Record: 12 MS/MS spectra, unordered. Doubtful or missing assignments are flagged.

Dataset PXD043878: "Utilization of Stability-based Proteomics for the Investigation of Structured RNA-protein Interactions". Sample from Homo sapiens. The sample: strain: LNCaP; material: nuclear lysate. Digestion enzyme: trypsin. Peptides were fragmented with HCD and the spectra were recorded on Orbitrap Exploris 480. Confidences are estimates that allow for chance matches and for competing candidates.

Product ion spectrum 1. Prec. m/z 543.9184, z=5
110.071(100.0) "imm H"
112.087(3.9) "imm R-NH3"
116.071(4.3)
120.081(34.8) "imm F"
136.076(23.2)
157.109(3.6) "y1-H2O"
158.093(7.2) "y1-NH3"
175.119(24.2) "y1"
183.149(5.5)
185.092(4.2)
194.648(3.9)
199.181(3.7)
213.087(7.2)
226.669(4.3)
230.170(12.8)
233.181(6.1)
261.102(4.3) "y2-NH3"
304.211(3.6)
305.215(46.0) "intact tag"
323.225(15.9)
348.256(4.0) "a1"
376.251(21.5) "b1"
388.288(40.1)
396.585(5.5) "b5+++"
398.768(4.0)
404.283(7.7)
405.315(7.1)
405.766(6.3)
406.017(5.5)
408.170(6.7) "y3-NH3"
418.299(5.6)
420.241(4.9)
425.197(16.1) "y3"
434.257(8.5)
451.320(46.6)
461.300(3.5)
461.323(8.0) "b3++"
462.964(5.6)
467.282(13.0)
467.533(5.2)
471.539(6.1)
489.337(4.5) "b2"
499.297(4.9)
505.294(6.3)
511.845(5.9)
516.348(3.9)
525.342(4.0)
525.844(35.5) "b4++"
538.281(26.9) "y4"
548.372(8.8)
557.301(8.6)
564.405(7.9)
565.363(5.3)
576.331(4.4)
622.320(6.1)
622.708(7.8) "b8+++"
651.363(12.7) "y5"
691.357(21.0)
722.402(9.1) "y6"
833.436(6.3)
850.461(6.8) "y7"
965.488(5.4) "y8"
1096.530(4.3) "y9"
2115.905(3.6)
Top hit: (tmtpro)-AIK(tmtpro)EHK(tmtpro)MDQAIIFCR (confidence 0.99)
Bond coverage: 13 of 14
Species: Homo sapiens
Precursor neutral mass: 2714.556 Da

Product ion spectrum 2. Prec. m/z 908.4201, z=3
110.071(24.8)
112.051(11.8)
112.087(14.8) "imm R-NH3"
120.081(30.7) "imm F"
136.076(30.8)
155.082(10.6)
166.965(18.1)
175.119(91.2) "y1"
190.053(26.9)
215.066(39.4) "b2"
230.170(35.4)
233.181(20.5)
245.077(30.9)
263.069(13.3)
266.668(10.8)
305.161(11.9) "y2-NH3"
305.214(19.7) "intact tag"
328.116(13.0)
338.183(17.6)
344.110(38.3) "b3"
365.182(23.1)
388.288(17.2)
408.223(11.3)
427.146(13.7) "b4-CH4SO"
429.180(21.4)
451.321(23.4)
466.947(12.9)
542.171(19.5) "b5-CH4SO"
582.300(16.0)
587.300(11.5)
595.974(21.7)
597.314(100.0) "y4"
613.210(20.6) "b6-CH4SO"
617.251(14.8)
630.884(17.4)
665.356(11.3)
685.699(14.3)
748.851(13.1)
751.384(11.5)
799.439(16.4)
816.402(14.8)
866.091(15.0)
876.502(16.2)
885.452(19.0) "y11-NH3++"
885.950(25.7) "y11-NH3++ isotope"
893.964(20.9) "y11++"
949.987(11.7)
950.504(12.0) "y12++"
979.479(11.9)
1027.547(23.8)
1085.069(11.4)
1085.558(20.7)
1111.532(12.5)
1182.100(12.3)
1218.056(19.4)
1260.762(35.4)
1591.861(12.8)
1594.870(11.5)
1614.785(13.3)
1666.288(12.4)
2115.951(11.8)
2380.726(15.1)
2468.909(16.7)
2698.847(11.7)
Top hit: (ac)-GDEM(ox)DAM(ox)IPEREMK(tmtpro)DFQFR (confidence 0.90)
Bond coverage: 6 of 18
Species: Homo sapiens
Precursor neutral mass: 2722.238 Da

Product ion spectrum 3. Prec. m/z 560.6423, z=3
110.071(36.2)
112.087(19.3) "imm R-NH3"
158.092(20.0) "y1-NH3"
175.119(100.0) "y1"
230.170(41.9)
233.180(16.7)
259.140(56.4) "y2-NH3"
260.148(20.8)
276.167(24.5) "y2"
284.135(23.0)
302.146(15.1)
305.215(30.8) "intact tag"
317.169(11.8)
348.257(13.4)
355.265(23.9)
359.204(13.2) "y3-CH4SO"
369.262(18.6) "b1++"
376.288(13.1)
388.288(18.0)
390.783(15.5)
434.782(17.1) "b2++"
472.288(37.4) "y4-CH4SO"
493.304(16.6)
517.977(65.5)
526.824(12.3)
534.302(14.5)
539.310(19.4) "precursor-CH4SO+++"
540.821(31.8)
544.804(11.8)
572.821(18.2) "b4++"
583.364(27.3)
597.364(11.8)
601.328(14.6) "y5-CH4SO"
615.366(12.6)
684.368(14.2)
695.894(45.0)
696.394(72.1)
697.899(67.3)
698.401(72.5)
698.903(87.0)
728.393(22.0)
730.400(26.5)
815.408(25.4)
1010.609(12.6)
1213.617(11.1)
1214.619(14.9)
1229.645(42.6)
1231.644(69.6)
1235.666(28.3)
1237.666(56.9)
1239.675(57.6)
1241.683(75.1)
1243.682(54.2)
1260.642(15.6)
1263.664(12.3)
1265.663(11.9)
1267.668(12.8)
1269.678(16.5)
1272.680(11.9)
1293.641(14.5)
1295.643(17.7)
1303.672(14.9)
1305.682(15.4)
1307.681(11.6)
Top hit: (tmtpro)-K(tmtpro)MM(ox)EIM(ox)TR (confidence 0.85); (tmtpro)-K(tmtpro)M(ox)MEIM(ox)TR (confidence 0.05)
The peaks do not settle the modification site.
Bond coverage: 5 of 7
Species: Homo sapiens
Precursor neutral mass: 1678.905 Da

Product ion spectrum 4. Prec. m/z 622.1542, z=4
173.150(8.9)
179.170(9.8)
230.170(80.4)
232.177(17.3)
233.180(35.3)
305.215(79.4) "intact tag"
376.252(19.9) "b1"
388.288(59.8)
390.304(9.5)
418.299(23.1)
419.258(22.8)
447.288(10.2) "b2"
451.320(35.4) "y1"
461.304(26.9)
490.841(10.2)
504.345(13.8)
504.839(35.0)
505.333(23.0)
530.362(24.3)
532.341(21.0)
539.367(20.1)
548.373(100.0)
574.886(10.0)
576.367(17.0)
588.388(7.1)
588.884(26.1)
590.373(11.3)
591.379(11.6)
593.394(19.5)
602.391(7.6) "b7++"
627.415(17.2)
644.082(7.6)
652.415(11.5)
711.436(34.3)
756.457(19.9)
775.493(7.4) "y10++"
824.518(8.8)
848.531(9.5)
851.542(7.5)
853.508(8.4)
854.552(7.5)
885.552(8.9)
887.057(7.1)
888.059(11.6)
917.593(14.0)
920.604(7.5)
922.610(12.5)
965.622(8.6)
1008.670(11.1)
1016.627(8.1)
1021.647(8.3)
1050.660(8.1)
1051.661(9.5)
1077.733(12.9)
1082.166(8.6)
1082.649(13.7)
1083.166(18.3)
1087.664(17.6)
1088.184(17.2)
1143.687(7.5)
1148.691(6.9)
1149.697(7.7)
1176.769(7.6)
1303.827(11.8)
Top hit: (tmtpro)-AAGK(tmtpro)GPLATGGIK(tmtpro)K(tmtpro) (confidence 0.90)
Bond coverage: 5 of 13
Species: Homo sapiens
Precursor neutral mass: 2484.588 Da

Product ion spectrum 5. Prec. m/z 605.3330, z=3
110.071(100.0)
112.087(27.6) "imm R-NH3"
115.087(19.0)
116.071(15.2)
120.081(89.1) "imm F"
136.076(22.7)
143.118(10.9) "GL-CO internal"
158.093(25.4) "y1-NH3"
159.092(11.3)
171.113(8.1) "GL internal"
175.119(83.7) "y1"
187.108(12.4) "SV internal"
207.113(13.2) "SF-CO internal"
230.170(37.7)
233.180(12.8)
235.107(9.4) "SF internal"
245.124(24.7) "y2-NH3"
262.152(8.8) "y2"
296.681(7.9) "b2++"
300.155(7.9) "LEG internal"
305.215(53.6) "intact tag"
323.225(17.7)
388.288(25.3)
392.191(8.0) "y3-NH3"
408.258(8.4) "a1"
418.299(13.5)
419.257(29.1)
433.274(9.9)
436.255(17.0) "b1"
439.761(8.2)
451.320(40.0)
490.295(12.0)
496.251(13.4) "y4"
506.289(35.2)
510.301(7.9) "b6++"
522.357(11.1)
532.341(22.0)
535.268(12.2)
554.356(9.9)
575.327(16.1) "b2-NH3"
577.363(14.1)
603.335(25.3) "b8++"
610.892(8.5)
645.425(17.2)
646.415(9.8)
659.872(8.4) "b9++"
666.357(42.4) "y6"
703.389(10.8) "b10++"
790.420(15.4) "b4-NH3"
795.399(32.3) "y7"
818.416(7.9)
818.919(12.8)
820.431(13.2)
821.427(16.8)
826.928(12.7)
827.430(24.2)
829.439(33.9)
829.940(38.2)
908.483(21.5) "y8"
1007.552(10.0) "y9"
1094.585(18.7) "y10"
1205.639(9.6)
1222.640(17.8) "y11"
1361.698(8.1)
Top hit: (tmtpro)-MRQSVLEGLSFSR (confidence 0.99)
Bond coverage: 12 of 12
Species: Homo sapiens
Precursor neutral mass: 1812.977 Da

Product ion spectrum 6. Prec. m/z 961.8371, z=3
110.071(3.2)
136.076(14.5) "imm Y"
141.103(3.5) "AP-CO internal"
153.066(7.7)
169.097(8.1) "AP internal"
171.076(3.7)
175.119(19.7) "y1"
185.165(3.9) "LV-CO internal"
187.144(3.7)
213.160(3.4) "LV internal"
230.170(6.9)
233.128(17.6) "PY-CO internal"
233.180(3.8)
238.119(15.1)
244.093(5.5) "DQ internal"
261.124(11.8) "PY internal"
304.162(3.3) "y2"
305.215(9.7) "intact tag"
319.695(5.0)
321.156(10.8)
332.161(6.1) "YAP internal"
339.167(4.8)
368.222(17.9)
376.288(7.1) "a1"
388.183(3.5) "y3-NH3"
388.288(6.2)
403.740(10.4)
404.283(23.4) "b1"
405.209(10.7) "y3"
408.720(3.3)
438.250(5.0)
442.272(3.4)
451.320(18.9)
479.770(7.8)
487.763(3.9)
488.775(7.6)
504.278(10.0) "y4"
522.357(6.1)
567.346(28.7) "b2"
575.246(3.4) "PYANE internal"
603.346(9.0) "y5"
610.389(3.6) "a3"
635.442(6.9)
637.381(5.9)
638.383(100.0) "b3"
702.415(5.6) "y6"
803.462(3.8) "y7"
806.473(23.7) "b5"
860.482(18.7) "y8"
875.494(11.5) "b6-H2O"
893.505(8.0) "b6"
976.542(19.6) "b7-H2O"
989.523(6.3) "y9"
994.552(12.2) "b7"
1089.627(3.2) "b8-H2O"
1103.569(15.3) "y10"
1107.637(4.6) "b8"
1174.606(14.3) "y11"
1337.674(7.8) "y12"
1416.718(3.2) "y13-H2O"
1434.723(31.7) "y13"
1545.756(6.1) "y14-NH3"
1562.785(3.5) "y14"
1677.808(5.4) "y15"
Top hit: (tmtpro)-VYAPASTLVDQPYANEGTVVVTER (confidence 0.99)
Bond coverage: 22 of 23
Species: Homo sapiens
Precursor neutral mass: 2882.489 Da

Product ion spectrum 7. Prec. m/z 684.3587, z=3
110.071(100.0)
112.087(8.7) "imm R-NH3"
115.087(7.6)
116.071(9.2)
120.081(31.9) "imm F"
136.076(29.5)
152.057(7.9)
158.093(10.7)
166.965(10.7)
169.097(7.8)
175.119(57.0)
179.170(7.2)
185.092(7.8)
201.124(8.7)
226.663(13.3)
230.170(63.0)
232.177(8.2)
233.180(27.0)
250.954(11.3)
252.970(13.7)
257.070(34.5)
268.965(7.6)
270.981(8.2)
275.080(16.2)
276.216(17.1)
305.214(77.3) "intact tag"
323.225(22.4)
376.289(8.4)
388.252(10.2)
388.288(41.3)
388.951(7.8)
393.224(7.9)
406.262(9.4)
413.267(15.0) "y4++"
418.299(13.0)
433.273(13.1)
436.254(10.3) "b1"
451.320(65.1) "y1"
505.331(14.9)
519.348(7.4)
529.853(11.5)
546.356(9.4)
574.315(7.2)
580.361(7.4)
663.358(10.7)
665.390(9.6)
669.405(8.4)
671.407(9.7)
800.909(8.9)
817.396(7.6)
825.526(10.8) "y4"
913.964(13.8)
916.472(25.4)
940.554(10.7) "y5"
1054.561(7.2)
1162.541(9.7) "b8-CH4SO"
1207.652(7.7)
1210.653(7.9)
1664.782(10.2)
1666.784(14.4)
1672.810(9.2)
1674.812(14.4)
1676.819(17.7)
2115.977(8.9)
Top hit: (tmtpro)-MADNEVM(ox)DAFRK(tmtpro) (confidence 0.75); (tmtpro)-M(ox)ADNEVMDAFRK(tmtpro) (confidence 0.10)
The peaks do not settle the modification site.
Species: Homo sapiens
Precursor neutral mass: 2050.054 Da

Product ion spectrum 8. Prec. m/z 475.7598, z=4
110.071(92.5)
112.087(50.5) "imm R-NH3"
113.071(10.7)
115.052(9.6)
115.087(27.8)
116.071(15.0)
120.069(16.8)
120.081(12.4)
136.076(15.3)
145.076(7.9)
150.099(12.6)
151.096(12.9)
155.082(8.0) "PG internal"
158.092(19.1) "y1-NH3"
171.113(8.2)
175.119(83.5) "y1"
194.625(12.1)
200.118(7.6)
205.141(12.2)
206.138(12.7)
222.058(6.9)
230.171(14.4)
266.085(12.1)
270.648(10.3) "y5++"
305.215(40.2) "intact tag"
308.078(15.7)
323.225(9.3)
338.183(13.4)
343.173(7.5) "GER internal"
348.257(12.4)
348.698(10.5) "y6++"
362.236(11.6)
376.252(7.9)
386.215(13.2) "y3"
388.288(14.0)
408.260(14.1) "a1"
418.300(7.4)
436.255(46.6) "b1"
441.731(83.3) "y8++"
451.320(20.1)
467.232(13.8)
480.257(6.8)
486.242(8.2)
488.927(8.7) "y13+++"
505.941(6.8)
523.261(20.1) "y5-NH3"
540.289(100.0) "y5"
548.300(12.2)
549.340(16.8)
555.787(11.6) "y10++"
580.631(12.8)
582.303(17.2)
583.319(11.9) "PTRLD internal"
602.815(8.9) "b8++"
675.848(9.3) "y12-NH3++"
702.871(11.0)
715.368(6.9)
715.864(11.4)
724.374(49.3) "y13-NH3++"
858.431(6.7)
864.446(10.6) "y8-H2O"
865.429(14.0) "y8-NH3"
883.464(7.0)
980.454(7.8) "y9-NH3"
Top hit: (tmtpro)-MPTRLDGERPGPNR (confidence 0.99)
Bond coverage: 7 of 13
Species: Homo sapiens
Precursor neutral mass: 1899.010 Da

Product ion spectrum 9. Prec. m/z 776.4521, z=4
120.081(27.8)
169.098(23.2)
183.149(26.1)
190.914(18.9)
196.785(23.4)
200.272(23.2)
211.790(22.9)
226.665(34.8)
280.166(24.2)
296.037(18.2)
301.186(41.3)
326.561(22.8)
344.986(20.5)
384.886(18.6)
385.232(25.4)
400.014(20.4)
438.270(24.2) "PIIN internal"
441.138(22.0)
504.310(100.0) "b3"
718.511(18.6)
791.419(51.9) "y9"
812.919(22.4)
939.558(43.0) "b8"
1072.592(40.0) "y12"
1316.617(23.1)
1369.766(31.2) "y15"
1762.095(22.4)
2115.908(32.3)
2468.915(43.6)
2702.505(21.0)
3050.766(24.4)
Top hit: (tmtpro)-AGAPPAAVPIINMILPTVPALPGPGPGPGR (confidence 0.60)
Precursor neutral mass: 3101.779 Da

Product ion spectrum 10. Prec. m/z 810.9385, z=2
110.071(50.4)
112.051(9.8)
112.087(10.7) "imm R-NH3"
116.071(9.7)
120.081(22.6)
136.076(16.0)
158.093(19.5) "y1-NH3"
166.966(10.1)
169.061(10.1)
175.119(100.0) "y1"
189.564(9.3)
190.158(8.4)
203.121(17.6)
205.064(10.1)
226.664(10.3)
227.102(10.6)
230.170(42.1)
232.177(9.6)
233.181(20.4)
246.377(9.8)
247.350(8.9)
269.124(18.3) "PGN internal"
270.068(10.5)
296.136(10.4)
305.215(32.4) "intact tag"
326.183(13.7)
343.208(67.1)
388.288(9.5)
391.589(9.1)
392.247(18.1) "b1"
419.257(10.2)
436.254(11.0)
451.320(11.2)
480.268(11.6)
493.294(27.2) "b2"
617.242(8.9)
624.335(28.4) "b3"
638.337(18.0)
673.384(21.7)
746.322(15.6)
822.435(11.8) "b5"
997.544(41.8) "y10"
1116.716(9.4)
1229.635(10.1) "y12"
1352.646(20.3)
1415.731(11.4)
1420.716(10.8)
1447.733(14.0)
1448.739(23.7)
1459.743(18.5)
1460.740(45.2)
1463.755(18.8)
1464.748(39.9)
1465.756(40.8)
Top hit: (tmtpro)-STMPTPGNTAALR (confidence 0.90)
Bond coverage: 5 of 12
Species: Homo sapiens
Precursor neutral mass: 1619.862 Da

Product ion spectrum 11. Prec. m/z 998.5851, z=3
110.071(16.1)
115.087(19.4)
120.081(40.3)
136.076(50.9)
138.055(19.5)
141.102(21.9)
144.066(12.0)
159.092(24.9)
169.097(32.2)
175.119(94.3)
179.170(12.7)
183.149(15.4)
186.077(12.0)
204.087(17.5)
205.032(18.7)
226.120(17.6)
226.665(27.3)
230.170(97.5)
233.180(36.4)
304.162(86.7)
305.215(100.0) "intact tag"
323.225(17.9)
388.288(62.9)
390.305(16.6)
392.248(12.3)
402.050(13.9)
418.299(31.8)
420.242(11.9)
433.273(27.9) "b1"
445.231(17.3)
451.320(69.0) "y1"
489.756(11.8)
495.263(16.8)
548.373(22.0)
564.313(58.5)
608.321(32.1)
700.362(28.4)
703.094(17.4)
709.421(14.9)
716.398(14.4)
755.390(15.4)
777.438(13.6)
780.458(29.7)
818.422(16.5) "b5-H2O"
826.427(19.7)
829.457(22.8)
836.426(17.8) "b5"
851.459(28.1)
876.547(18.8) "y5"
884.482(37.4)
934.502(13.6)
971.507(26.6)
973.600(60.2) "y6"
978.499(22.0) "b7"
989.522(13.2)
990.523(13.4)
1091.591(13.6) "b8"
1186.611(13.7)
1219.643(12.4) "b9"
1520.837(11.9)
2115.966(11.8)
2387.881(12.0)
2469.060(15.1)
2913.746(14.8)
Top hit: (tmtpro)-QGNMTAALQAALK(tmtpro)NPPINTK(tmtpro) (confidence 0.90)
Bond coverage: 8 of 19
Species: Homo sapiens
Precursor neutral mass: 2992.733 Da

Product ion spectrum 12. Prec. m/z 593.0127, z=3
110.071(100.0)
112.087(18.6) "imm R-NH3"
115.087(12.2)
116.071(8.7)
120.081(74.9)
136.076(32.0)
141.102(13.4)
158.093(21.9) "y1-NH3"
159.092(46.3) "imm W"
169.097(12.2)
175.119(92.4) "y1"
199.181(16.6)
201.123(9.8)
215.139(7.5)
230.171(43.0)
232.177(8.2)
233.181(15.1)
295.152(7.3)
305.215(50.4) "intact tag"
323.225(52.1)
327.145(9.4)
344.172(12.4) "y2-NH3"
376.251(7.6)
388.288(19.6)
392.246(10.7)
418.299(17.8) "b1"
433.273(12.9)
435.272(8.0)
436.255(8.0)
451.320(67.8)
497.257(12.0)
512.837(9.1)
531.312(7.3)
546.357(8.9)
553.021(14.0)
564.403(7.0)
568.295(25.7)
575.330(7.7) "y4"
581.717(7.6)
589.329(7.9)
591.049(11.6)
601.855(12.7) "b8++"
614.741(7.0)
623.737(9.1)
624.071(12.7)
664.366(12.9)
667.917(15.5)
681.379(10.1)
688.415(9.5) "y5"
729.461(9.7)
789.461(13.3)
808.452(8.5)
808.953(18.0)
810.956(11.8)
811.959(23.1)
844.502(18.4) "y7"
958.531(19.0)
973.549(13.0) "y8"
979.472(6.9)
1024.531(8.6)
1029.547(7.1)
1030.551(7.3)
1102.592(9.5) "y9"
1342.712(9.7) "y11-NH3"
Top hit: (tmtpro)-ITREEGVLTLWR (confidence 0.99)
Bond coverage: 7 of 11
Species: Homo sapiens
Precursor neutral mass: 1776.016 Da